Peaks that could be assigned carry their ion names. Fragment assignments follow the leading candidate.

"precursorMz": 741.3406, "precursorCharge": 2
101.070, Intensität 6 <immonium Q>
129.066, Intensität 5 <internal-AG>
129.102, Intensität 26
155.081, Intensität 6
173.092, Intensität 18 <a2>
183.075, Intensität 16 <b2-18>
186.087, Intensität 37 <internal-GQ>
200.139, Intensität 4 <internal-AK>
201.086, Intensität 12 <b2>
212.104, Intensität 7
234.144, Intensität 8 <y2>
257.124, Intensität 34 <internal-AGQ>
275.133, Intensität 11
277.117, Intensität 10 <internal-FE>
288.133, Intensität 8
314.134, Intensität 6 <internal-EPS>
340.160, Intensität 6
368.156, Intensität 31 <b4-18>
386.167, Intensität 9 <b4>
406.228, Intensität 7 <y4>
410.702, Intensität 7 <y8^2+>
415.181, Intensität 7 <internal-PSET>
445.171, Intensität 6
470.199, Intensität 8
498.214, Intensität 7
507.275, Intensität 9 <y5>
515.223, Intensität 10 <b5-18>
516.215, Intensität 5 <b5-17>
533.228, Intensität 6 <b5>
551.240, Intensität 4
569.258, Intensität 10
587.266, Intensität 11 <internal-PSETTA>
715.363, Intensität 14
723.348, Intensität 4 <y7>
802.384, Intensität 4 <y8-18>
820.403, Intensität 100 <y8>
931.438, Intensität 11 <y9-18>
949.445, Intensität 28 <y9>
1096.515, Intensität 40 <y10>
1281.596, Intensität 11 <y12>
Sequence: EAGQFEPSETTAKS
Estimated confidence: secure
Close rivals: none
PTMs: none
Calculated monoisotopic mass: 1480.6682 Da
Precursor mass error: -1.0 ppm
Explained intensity: 80%
Bond coverage: 8 of 13
Order not shown by the fragments: E1-A2, G3-Q4, S8-E9, T11-A12, K13-S14

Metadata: Source organism: Homo sapiens. Fragmentation mode: HCD.